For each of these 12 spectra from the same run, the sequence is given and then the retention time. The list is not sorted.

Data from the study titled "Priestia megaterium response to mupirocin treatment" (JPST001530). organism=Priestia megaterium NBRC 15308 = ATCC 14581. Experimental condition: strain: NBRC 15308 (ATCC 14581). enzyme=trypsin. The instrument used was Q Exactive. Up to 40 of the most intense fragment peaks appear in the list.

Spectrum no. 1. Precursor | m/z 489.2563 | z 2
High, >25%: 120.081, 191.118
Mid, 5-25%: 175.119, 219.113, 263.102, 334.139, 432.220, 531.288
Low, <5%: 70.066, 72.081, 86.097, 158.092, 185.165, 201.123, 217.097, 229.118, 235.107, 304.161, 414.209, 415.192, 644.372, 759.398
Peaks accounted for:
y1 +R	175.119
y2 +E	304.161
y3 +Q	432.220
y4 +V	531.288
y5 +L	644.372
y6 +D	759.398
b2 +AF	219.113
b3 +D	334.139
y1-NH3	158.092
y3-H2O	414.209
y3-NH3	415.192
a2	191.118
internal DL-CO	201.123
internal DL	229.118
internal FD-CO	235.107
internal FD	263.102
immonium V	72.081
immonium L/I	86.097
immonium F	120.081
Suggested sequence: AFDLVQER, confident
Recorded at 43.8 min

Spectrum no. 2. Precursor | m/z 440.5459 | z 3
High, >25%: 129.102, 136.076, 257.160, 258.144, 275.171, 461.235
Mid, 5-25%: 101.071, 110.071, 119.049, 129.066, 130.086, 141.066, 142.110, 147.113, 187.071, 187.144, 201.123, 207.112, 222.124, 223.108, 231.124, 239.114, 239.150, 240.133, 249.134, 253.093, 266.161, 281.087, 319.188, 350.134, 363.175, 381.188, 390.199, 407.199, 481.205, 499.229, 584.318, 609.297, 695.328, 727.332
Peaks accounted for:
y1 +K	147.113
y2 +Q	275.171
y3 +D	390.199
y4 +A	461.235
y4^2	231.124
b2 +KH	266.161
b3 +D	381.188
b5 +ID	609.297
y1-H2O	129.102
y1-NH3	130.086
y2-H2O	257.160
y2-NH3	258.144
b2-NH3	249.134
b3-H2O	363.175
internal AD	187.071
internal HD	253.093
internal YAD	350.134
internal HDID	481.205
immonium Q	101.071
immonium H	110.071
immonium Y	136.076
Suggested sequence: KHDIDSYADQK, confident
Recorded at 14.3 min

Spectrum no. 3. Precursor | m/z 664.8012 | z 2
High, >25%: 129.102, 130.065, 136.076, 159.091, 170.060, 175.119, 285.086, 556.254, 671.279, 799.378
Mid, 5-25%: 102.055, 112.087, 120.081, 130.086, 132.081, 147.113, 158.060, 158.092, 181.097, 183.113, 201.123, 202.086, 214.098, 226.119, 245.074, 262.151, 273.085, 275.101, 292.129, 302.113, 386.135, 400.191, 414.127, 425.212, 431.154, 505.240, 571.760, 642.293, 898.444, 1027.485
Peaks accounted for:
y1 +R	175.119
y2 +S	262.151
y3 +Y	425.212
y4 +M	556.254
y5 +D	671.279
y6 +K	799.378
y6^2	400.191
y7 +V	898.444
y8 +E	1027.485
y9^2 +D	571.760
b2 +WD	302.113
b3 +E	431.154
y1-NH3	158.092
y8-H2O^2	505.240
internal DE	245.074
immonium E	102.055
immonium R-NH3	112.087
immonium Y	136.076
immonium W	159.091
Suggested sequence: WDEVKDMYSR, confident
Recorded at 37.3 min

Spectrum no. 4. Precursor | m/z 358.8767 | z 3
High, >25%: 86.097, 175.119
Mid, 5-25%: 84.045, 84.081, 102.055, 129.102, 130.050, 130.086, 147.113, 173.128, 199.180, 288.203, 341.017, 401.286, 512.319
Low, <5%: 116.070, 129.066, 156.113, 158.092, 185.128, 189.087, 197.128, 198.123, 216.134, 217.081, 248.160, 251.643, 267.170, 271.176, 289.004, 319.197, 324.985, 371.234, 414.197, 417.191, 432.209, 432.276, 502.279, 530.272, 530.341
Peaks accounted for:
y1 +R	175.119
y2 +I	288.203
y3 +I	401.286
b2 +SK	216.134
b4 +SE	432.209
y1-NH3	158.092
y2-NH3	271.176
y4-H2O	512.319
b2-H2O	198.123
b4-H2O	414.197
internal SE-CO	189.087
internal SE	217.081
immonium E-H2O	84.045
immonium K-NH3	84.081
immonium L/I	86.097
immonium E	102.055
Suggested sequence: SKSELEIIR, confident
Recorded at 25.6 min

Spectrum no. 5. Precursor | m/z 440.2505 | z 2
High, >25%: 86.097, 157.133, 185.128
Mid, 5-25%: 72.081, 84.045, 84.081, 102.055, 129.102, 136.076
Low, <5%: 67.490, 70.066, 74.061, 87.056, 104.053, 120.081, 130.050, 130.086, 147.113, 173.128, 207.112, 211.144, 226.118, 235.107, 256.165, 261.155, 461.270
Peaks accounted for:
y1 +K	147.113
y2 +N	261.155
y4 +SL	461.270
b2 +AL	185.128
b3 +A	256.165
y1-H2O	129.102
y1-NH3	130.086
a2	157.133
internal AY-CO	207.112
internal AY	235.107
immonium K-NH3	84.081
immonium L/I	86.097
immonium N	87.056
immonium Y	136.076
Suggested sequence: ALAYSLNK, confident
Recorded at 28.6 min

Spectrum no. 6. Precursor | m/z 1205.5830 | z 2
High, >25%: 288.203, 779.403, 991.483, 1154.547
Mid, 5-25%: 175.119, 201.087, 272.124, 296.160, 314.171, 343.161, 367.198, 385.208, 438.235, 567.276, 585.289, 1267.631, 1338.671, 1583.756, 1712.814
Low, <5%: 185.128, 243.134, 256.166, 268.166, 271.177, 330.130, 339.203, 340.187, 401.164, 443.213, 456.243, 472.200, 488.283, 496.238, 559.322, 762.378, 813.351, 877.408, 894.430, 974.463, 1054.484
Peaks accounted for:
y1 +R	175.119
y2 +L	288.203
y4 +AE	488.283
y5 +A	559.322
y7 +GY	779.403
y8 +D	894.430
y9 +P	991.483
y10 +Y	1154.547
y11 +L	1267.631
y12 +A	1338.671
y14 +NM	1583.756
b2 +EA	201.087
b3 +I	314.171
b4 +A	385.208
b5 +A	456.243
b6 +E	585.289
y2-NH3	271.177
y7-NH3	762.378
y8-NH3	877.408
y9-NH3	974.463
b3-H2O	296.160
b4-H2O	367.198
b5-H2O	438.235
b6-H2O	567.276
b10-H2O	1054.484
internal AI	185.128
internal EI	243.134
internal AIA	256.166
internal AAE	272.124
internal AEIE	443.213
Suggested sequence: EAIAAEIENMALYPDGYAAELR, confident
Recorded at 102.6 min

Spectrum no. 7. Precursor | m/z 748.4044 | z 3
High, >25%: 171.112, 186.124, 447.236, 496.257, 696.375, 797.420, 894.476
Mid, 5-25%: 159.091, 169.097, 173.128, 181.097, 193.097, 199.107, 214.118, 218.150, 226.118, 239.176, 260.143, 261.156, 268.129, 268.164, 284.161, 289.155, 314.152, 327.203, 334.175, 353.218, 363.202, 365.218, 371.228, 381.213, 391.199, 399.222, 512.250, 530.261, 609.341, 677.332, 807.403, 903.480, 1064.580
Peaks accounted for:
y2 +AK	218.150
y3 +F	365.218
y4 +M	496.257
y5 +I	609.341
y6 +S	696.375
y7 +T	797.420
y8 +P	894.476
y10 +GL	1064.580
b2 +MK	260.143
b9	903.480
internal GL	171.112
internal PT-H2O	181.097
internal PT	199.107
internal GLP	268.164
internal VGLG	327.203
internal LGY	334.175
internal TVGL	371.228
internal GLGY	391.199
internal LPTS	399.222
internal PTSIM	530.261
internal PTSIMF	677.332
Suggested sequence: MKLCTVGLGYIGLPTSIMFAK, confident
Recorded at 101.3 min

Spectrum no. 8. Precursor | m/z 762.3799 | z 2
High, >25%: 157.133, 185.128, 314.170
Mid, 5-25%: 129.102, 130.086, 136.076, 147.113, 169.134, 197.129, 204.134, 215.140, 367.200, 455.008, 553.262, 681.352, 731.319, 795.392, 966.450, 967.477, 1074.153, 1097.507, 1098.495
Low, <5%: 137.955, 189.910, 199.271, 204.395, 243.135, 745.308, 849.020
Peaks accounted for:
y1 +K	147.113
y2 +G	204.134
y3 +Y	367.200
y5 +GE	553.262
y6 +K	681.352
y7 +N	795.392
y9 +GN	966.450
y10 +M	1097.507
b2 +AL	185.128
b3 +E	314.170
y1-H2O	129.102
y1-NH3	130.086
a2	157.133
internal LE-CO	215.140
internal LE	243.135
immonium Y	136.076
Suggested sequence: ALEIMGNNKGEYGK, confident
Recorded at 29.0 min

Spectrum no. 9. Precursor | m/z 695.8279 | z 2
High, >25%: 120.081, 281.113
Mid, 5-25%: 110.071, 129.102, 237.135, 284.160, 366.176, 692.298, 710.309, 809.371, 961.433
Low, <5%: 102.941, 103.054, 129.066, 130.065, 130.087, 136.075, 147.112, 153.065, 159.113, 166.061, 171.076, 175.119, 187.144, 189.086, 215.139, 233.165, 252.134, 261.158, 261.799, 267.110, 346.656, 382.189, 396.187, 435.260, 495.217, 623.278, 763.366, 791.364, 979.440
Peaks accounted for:
y2 +FD	281.113
b2 +VH	237.135
b3 +E	366.176
b4 +E	495.217
b5 +Q	623.278
b6 +S	710.309
b7 +V	809.371
b6-H2O	692.298
b6-H2O^2	346.656
b7-H2O	791.364
b7-H2O^2	396.187
b9-H2O	979.440
internal ST-H2O	171.076
internal TL-CO	187.144
internal ST	189.086
internal TL	215.139
internal LF-CO	233.165
internal LF	261.158
internal HE	267.110
immonium H	110.071
immonium F	120.081
Suggested sequence: VHEEQSVSTLFD, confident
Recorded at 57.9 min

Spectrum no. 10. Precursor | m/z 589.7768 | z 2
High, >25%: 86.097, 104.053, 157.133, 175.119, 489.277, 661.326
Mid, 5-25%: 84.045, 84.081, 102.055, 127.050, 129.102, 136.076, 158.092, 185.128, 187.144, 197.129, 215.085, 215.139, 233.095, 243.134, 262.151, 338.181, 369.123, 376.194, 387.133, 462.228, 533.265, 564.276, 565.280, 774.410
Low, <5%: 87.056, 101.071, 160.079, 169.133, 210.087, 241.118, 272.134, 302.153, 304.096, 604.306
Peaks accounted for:
y1 +R	175.119
y3 +SN	376.194
y4 +L	489.277
y5 +D	604.306
y6 +G	661.326
y7 +I	774.410
b3 +GDM	304.096
y1-NH3	158.092
y2-NH3	272.134
b4-H2O	387.133
internal TI-CO	187.144
internal TI-H2O	197.129
internal MT-H2O	215.085
internal TI	215.139
internal MT	233.095
immonium L/I	86.097
immonium N	87.056
immonium M	104.053
Suggested sequence: GDMTIGDLSNR, confident
Recorded at 44.3 min

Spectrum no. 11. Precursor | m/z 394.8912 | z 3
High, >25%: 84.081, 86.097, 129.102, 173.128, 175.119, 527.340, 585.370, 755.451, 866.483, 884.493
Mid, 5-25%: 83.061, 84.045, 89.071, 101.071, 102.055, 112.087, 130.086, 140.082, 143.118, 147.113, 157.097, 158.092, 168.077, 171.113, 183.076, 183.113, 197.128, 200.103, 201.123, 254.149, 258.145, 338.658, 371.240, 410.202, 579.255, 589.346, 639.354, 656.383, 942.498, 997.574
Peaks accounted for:
y1 +R	175.119
y3 +PV	371.240
y4 +R	527.340
y5 +E	656.383
y6 +V	755.451
y7 +E	884.493
y8 +I	997.574
y5-NH3	639.354
y7-H2O	866.483
b2-H2O	168.077
b4-H2O	410.202
a1	101.071
a2	158.092
internal GI-CO	143.118
internal GI	171.113
internal PV	197.128
immonium E-H2O	84.045
immonium L/I	86.097
immonium E	102.055
immonium R-NH3	112.087
Suggested sequence: QGIEVERPVR, confident
Recorded at 20.7 min

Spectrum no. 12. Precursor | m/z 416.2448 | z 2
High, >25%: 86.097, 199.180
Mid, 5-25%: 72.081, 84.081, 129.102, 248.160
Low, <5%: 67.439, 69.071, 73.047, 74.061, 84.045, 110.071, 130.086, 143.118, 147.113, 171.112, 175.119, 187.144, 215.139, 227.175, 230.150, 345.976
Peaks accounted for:
y1 +K	147.113
y2 +T	248.160
b2 +LI	227.175
y1-H2O	129.102
y1-NH3	130.086
y2-H2O	230.150
a2	199.180
immonium T	74.061
immonium E-H2O	84.045
immonium K-NH3	84.081
immonium L/I	86.097
Suggested sequence: LIIEDTK, probable
Recorded at 26.2 min